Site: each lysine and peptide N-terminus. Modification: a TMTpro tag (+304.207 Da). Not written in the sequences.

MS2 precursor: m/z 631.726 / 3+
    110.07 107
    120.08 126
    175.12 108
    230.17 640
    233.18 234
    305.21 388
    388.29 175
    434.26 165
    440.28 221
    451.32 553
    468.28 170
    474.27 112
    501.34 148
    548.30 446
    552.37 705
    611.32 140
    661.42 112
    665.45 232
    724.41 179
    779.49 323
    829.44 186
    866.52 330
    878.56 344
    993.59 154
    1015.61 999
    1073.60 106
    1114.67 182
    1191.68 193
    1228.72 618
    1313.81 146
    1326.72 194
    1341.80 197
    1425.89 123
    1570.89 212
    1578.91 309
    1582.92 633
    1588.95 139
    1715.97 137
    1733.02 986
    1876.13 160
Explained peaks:
y1	451.32
y2	552.37
y3	665.45
y4	779.49
y5	878.56
y6	993.59
y7	1425.89
b1	468.28
b3	1015.61
b4	1114.67
b5	1228.72
b6	1341.80
a1	440.28
a6	1313.81
whole tag	305.21
Top hit: YKDVNITK (99%)
PTMs: only the fixed ones
Chemical formula: C68[13C]21H148N14[15N]6O23
Calculated mass: 1892.1553 Da
Species: Mus musculus

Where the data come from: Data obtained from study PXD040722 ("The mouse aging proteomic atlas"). Sample from Mus musculus. The sample: strain: C57BL/6J; genotype: wild type; mixed in run: ages 6, 15, 24 and 30 months. Enzyme used for proteolysis: trypsin. Mass spectrometer: Orbitrap Fusion Lumos.